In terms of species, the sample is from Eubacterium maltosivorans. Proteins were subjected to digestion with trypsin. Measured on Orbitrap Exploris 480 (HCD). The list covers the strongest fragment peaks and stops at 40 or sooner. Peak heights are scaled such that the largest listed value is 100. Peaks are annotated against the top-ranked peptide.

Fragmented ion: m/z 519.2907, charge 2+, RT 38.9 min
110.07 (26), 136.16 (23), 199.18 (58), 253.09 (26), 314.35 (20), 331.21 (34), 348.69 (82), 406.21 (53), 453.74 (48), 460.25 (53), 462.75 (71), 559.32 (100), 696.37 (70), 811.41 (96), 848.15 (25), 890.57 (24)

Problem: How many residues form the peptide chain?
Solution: It has 9 residues.

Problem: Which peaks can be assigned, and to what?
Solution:
m/z 331.21: y3
m/z 460.25: y4
m/z 559.32: y5
m/z 696.37: y6
m/z 348.69: y6^2
m/z 811.41: y7
m/z 406.21: y7^2
m/z 462.75: y8^2
m/z 453.74: y8-H2O^2
m/z 199.18: a2
m/z 253.09: int DH
m/z 110.07: imm(H)

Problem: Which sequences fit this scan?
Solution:
  ILDHVEGVR (prob. 99%)

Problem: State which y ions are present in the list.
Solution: y3, y4, y5, y6, y7 and y8.

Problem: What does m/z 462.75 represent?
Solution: m/z 462.75 is due to y8^2, that is, the last 8 residues (LDHVEGVR), charge 2+.

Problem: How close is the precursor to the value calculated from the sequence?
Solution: +0.3 ppm, based on a calculated m/z of 519.2905.

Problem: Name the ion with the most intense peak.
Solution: The identity of the m/z 559.32 peak is y5: the last 5 residues (VEGVR), charge 1+.